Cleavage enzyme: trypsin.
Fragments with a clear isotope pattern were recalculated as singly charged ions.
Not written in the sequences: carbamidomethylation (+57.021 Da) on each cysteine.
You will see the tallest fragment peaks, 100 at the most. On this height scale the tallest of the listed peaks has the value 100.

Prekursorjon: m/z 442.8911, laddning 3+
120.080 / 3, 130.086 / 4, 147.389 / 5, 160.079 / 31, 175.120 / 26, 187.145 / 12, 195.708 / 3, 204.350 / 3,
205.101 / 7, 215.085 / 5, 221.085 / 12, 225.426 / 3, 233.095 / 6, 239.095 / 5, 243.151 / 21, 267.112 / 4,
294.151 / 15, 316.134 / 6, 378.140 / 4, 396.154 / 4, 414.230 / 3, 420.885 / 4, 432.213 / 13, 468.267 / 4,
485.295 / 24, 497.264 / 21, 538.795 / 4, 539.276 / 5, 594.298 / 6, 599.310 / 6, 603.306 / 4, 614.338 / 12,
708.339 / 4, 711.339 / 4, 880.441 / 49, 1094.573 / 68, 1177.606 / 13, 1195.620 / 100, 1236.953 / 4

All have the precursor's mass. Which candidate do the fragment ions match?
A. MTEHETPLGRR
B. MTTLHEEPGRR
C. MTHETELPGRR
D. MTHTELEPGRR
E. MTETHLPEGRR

Final answer: B, MTTLHEEPGRR.

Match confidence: confident
Assignments: y10 (1195.620); y9 (1094.573); y7 (880.441); y1 (175.120); y4 (485.295); y4++ (243.151); y8++ (497.264); y7-NH3++ (432.213); y10-H2O (1177.606); y5 (614.338); a2 (205.101); b3-H2O (316.134); b2 (233.095); y9-NH3++ (539.276); b2-H2O (215.085); internal HEE-H2O (378.140); internal HEE (396.154); internal HE (267.112); y4-NH3 (468.267)